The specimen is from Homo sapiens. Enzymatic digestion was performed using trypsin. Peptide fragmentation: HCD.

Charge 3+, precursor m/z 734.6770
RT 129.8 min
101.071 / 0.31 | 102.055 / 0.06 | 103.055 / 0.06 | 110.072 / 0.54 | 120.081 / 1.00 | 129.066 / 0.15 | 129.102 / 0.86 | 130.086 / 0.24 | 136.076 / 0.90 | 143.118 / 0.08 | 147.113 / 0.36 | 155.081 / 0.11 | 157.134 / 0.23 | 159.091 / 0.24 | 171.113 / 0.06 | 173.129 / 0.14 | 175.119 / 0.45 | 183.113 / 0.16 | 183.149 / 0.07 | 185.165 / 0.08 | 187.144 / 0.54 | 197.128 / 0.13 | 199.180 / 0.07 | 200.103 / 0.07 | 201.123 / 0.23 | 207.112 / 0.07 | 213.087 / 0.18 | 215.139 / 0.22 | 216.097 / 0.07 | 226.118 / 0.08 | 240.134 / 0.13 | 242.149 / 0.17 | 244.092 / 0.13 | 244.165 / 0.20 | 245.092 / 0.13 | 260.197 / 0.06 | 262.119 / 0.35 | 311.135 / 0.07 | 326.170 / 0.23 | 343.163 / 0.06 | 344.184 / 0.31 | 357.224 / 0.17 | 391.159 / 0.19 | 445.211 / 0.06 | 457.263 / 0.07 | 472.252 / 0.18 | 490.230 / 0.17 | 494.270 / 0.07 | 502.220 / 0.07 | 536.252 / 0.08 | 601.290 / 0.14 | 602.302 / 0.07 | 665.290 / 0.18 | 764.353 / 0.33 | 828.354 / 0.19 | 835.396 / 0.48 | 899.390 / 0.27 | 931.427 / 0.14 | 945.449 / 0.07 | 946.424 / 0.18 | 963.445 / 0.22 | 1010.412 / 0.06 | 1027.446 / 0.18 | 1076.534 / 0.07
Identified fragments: 120.081 -> imm F; 136.076 -> imm Y; 835.396 -> y7-CH4SO; 175.119 -> y1; 262.119 -> b2; 764.353 -> y6-CH4SO; 101.071 -> imm Q; 899.390 -> y7; 963.445 -> y8-CH4SO; 828.354 -> y6; 391.159 -> b3; 665.290 -> y5; 472.252 -> y4-CH4SO; 1027.446 -> y8; 357.224 -> y3-CH4SO; 490.230 -> b4; 601.290 -> y5-CH4SO; 245.092 -> b2-NH3; 536.252 -> y4; 1076.534 -> y9-CH4SO; 1010.412 -> y8-NH3; 102.055 -> imm E; 343.163 -> NEV internal
Potential peptides:
1. FNEVSSQQAAIQAYEDM(ox)VR (confidence 99%)
PTMs: oxidation on M17
Elemental formula: C93H144N26O34S
Calculated monoisotopic mass: 2201.0059 Da
Cleavages seen: 9 of 18
Protein: Ferroptosis suppressor protein 1 (AIFM2, Q9BRQ8)
Precursor neutral mass: 2201.009 Da
Residues the ladder does not order: F1-N2, S5-I11, D16-V18